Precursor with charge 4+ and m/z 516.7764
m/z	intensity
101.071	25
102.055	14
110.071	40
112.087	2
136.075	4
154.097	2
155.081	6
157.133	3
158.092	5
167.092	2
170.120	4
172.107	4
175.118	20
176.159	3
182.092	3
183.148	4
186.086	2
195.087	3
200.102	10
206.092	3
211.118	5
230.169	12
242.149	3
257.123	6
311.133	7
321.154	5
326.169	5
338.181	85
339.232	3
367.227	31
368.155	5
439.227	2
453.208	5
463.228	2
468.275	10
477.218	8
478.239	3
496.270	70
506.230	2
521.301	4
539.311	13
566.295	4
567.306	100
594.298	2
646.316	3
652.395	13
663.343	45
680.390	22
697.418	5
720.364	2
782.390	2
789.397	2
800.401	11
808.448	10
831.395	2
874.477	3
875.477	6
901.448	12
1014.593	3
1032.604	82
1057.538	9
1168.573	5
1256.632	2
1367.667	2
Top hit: (tmt)-HEAIQAQGVTHPIDYR
Posterior probability: 99%
Could also be: none
Mods: a TMT 6/10/11-plex tag on the N-terminus
Share of listed intensity explained: 78%
Cleavages seen: 13 of 15
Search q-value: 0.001
Protein: Enoyl reductase (ER) domain-containing protein (NEMVEDRAFT_v1g86996, A7RMP3)
Position in protein: 215-230
Observed mass: 2063.076 Da
Annotated peaks: 175.118 y1+, 338.181 y2+, 453.208 y3+, 566.295 y4+, 663.343 y5+, 800.401 y6+, 901.448 y7+, 1057.538 y9+, 1256.632 y11+, 367.227 b1+, 496.270 b2+, 567.306 b3+, 680.390 b4+, 808.448 b5+, 158.092 y1-NH3+, 321.154 y2-NH3+, 646.316 y5-NH3+, 782.390 y6-H2O+, 1168.573 y10-NH3+, 1367.667 y12-NH3+, 339.232 a1+, 468.275 a2+, 539.311 a3+, 652.395 a4+, 172.107 internal QA-CO, 186.086 internal QG, 200.102 internal QA, 242.149 internal IQ, 257.123 internal AQG, 326.169 internal PID, 463.228 internal HPID, 101.071 immonium Q, 102.055 immonium E, 110.071 immonium H, 112.087 immonium R-NH3, 136.075 immonium Y, 230.169 cleaved tag

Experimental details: The sample material stems from Nematostella vectensis. Conditions of this sample: material: decellularized mesoglea (extracellular matrix). Protease: trypsin. The spectra were recorded on Q Exactive.